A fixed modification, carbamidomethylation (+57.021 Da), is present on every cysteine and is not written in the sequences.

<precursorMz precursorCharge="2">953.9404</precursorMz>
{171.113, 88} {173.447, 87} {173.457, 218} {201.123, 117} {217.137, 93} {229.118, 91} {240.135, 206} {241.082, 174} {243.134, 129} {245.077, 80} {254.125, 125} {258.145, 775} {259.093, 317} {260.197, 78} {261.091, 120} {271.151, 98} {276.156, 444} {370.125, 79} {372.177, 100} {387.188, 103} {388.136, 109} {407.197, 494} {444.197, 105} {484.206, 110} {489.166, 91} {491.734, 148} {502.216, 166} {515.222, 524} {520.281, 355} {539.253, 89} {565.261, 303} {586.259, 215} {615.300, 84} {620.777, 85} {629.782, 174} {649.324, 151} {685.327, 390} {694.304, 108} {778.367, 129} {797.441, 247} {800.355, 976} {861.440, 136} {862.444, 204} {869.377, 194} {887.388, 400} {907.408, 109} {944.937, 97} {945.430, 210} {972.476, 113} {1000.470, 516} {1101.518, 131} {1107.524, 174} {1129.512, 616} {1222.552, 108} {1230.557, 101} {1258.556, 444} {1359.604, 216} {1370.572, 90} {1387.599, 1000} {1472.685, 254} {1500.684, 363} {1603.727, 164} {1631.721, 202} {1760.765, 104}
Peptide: NREDAVDSLEEELMEK, 0.99
Precursor error: +1.9 ppm; Share of listed intensity explained: 86%; Bonds covered: 13 of 15; Organism: Fusobacterium nucleatum; Neutral mass: 1905.866 Da; Order taken from the database: N1-R2, E3-D4
Fragment ions: 171.113 int(AV); 201.123 int(SL); 241.082 int(EE-H2O); 243.134 int(LE); 245.077 int(ED); 254.125 b2-NH3; 258.145 y2-H2O; 259.093 int(EE); 261.091 int(ME); 271.151 b2; 276.156 y2; 370.125 int(EEE-H2O); 372.177 int(LEE); 388.136 int(EEE); 407.197 y3; 444.197 b8++; 491.734 b9-H2O++; 515.222 b4; 520.281 y4; 565.261 b10++; 586.259 b5; 620.777 b11-H2O++; 629.782 b11++; 649.324 y5; 685.327 b6; 694.304 b12++; 778.367 y6; 800.355 b7; 869.377 b8-H2O; 887.388 b8; 907.408 y7; 944.937 precursor-H2O++; 945.430 precursor-NH3++; 972.476 a9; 1000.470 b9; 1101.518 a10; 1107.524 y9; 1129.512 b10; 1222.552 y10; 1230.557 a11; 1258.556 b11; 1359.604 a12; 1370.572 b12-NH3; 1387.599 b12; 1472.685 a13; 1500.684 b13; 1603.727 a14; 1631.721 b14; 1760.765 b15

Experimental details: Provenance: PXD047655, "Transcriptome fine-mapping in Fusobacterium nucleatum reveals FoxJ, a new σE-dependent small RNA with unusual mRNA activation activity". The sample material stems from Fusobacterium nucleatum subsp. nucleatum ATCC 23726. Experimental condition: strain: ATCC 23726; material: cells; genome: NZ_CP028109.1. The digesting enzyme was trypsin. The measurements used Orbitrap Fusion as the mass spectrometer and HCD for fragmentation.